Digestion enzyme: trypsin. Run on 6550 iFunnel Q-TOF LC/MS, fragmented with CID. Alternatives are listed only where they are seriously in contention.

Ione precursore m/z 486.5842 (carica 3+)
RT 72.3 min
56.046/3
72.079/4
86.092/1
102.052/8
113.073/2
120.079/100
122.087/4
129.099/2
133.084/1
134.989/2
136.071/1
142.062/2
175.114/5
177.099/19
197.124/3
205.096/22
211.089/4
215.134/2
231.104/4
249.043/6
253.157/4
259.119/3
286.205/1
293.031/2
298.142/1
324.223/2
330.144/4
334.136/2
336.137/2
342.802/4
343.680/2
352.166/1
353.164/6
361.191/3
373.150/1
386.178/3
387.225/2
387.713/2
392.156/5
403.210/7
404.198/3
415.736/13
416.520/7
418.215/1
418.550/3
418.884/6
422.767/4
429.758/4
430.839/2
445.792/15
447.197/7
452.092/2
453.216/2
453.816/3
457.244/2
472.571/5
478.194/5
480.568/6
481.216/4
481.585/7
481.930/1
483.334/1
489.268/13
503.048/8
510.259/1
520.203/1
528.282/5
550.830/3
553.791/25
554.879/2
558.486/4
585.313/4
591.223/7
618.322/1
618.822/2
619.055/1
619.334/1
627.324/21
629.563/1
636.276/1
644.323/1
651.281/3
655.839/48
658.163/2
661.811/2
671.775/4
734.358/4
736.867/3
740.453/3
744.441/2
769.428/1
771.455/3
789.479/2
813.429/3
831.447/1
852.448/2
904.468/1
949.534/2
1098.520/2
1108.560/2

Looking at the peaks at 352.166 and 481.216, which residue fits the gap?
The difference is 129.050, which corresponds to glutamate (E), residue mass 129.043.

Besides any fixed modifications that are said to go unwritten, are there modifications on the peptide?
No.

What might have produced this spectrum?
FGFEFGTLRPMR
Conf.: 0.99

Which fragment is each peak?
403.210 [y3]; 387.225 [y6²⁺]; 415.736 [y7²⁺]; 489.268 [y8²⁺]; 553.791 [y9²⁺]; 627.324 [y10²⁺]; 418.550 [y10³⁺]; 655.839 [y11²⁺]; 205.096 [b2]; 352.166 [b3]; 481.216 [b4]; 386.178 [y3-NH3]; 813.429 [y7-NH3]; 618.322 [y10-H2O²⁺]; 618.822 [y10-NH3²⁺]; 453.216 [a4]; 120.079 [imm F]